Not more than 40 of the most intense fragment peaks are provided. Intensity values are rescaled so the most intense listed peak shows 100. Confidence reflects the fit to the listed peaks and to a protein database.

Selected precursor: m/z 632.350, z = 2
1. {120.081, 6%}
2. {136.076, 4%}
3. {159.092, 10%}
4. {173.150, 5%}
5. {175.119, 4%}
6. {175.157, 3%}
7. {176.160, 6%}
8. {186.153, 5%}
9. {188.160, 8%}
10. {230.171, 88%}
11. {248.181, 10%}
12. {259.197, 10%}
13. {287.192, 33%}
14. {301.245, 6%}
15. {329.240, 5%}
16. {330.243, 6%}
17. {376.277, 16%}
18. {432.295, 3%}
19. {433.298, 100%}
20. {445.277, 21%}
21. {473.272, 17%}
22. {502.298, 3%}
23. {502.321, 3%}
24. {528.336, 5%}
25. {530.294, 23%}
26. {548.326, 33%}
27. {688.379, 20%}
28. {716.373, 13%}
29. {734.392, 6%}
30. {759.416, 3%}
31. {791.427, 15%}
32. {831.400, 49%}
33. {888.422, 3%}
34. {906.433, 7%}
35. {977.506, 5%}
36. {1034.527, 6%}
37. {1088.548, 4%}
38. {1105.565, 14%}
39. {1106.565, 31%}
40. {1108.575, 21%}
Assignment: [TMT6plex]-GWGWDGK[TMT6plex] (0.99)
From protein: Periaxin (Prx, O55103); Organism: Mus musculus
Peak assignments: 376.277 is y1 | 433.298 is y2 | 548.326 is y3 | 791.427 is y5 | 977.506 is y6 | 287.192 is b1 | 473.272 is b2 | 530.294 is b3 | 716.373 is b4 | 831.400 is b5 | 888.422 is b6 | 259.197 is a1 | 445.277 is a2 | 502.298 is a3 | 688.379 is a4 | 159.092 is W immonium | 230.171 is intact tag

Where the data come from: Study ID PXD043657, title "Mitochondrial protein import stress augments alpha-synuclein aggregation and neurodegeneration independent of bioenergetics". Organism(s): Mus musculus. Enzymatic digestion was performed using trypsin. Data were collected on Orbitrap Fusion Lumos.